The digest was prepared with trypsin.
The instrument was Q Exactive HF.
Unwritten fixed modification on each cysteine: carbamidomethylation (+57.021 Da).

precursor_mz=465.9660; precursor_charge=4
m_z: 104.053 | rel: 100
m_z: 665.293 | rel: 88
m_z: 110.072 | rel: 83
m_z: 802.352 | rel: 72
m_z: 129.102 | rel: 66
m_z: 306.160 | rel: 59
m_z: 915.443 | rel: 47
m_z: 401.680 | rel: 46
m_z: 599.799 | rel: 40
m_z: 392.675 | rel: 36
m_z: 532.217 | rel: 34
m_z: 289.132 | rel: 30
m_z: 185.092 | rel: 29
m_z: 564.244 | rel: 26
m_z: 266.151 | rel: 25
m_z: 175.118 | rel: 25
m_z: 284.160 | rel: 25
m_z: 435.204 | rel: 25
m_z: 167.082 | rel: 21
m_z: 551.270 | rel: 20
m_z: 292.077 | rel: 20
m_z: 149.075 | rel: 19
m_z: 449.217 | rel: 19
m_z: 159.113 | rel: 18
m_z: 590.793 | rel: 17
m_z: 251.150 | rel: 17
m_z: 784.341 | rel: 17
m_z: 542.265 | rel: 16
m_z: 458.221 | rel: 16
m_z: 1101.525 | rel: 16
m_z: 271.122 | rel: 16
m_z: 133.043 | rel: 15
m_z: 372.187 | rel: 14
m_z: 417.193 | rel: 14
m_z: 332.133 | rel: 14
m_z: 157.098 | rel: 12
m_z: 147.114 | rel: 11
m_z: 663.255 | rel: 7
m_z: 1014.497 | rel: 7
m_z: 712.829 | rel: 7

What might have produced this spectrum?
1. MCKQDPSVLHTEEMR - very strong

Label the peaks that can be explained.
104.053 imm M, 665.293 y5, 110.072 imm H, 802.352 y6, 306.160 y2, 915.443 y7, 401.680 y6++, 599.799 y10++, 392.675 y6-H2O++, 532.217 int. CKQD, 289.132 y2-NH3, 185.092 int. PS, 564.244 y4, 266.151 int. PSV-H2O, 175.118 y1, 284.160 int. PSV, 435.204 y3, 167.082 int. PS-H2O, 551.270 y9++, 292.077 b2, 449.217 y7-H2O++, 590.793 y10-H2O++, 251.150 int. LH, 784.341 y6-H2O, 542.265 y9-H2O++, 458.221 y7++, 1101.525 y9, 133.043 imm C(cam), 372.187 int. KQD, 417.193 y3-H2O, 332.133 b5++, 157.098 int. PS-CO, 663.255 b5, 1014.497 y8, 712.829 y12-NH3++

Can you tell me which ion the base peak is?
The signal at m/z 104.053 is annotated imm M: the immonium ion of methionine.

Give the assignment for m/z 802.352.
m/z 802.352, ion y6, the last 6 residues (HTEEMR), charge 1+.

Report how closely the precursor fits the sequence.
The error is +1.1 ppm relative to the theoretical m/z of 465.9655.